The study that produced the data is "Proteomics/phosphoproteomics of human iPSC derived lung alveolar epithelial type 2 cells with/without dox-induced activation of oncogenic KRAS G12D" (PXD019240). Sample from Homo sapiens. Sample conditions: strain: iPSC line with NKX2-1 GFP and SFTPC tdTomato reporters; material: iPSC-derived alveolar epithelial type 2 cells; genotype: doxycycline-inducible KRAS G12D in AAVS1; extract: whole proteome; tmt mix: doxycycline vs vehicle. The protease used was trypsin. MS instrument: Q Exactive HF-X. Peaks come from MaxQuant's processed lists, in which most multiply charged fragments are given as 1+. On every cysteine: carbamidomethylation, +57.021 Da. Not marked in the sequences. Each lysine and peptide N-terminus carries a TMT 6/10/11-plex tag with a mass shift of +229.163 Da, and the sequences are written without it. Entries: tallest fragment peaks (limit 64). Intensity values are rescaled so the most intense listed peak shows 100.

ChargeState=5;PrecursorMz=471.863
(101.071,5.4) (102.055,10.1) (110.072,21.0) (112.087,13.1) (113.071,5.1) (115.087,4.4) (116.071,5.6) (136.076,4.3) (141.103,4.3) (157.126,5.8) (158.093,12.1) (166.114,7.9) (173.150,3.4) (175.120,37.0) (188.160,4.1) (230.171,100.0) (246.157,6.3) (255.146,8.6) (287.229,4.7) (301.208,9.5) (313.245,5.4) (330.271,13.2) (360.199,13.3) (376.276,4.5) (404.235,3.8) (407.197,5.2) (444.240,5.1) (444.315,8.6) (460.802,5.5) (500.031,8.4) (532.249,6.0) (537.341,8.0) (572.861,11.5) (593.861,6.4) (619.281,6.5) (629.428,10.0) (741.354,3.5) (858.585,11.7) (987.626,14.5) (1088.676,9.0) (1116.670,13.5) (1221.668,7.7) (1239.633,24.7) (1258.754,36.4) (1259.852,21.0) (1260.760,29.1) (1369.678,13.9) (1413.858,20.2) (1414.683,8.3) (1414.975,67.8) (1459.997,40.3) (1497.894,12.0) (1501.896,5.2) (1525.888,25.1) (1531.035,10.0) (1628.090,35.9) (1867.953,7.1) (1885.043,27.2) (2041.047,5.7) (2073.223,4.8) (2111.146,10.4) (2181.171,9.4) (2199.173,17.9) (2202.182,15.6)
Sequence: ALSKEENRRPPSGDNAR
Assignment confidence: almost certain
PTMs: only the fixed ones
Chemical formula: C92[13C]8H169N31[15N]2O32
Calculated mass: 2354.2820 Da
Share of listed intensity explained: 36%
Cleavages seen: 10 of 16
From protein: Elongin-A (ELOA, Q14241)
Measured neutral mass: 2354.279 Da
Marked peaks:
* 175.120 = y1 +R
* 246.157 = y2 +A
* 360.199 = y3 +N
* 532.249 = y5 +GD
* 619.281 = y6 +S
* 407.197 = y8^2+ +PP
* 1239.633 = y11 +NRR
* 301.208 = b1 +A
* 858.585 = b4 +LSK
* 987.626 = b5 +E
* 1116.670 = b6 +E
* 2181.171 = b16
* 158.093 = y1-17
* 1525.888 = b9-17
* 1088.676 = a6
* 102.055 = immonium E
* 112.087 = immonium R-17
* 230.171 = cleaved tag